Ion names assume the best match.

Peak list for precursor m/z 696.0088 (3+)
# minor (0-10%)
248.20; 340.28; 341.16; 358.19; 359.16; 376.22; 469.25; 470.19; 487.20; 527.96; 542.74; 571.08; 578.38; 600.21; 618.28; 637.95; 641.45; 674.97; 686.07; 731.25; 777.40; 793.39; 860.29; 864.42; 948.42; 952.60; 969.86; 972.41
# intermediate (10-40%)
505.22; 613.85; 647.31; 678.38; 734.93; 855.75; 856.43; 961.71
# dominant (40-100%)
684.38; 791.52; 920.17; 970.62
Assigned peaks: {"y2+ +TQ": 248.20, "y3+ +Q": 376.22, "y4+ +E": 505.22, "y5+ +L": 618.28, "y6+ +L": 731.25, "b7++": 542.74, "b8++ +A": 578.38, "b9++ +A": 613.85, "b10++ +E": 678.38, "b11++ +L": 734.93, "b12++ +L": 791.52, "b13++ +E": 855.75, "b14++ +Q": 920.17, "b15++ +T": 970.62, "y3-H2O+": 358.19, "y4-H2O+": 487.20, "y5-H2O+": 600.21, "b15-H2O++": 961.71}
Best match: (tmt)-DVMWGEHAAELLEQTQ [confident]
Modified residues: a TMT 6/10/11-plex tag on the N-terminus
Formula: C88[13C]4H141N22[15N]O30S
Error: +0.3 ppm
Share of listed intensity explained: 63%
Backbone bonds with an ion: 9 of 15
Source protein: Narbonolide/10-deoxymethynolide synthase PikA1 (PAPYR_8948, A0ABQ8U9J5)
Residues: 3406-3421
Precursor neutral mass: 2085.005 Da

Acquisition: Sample species: Paratrimastix pyriformis. The sample: material: cells; tmt channels: differential centrifugation subcellular fractions (LOPIT). Cleavage enzyme: trypsin. The mass spectrometer used was Orbitrap Fusion, with CID as the fragmentation method. The fragment scans are low resolution (about ±0.5 m/z).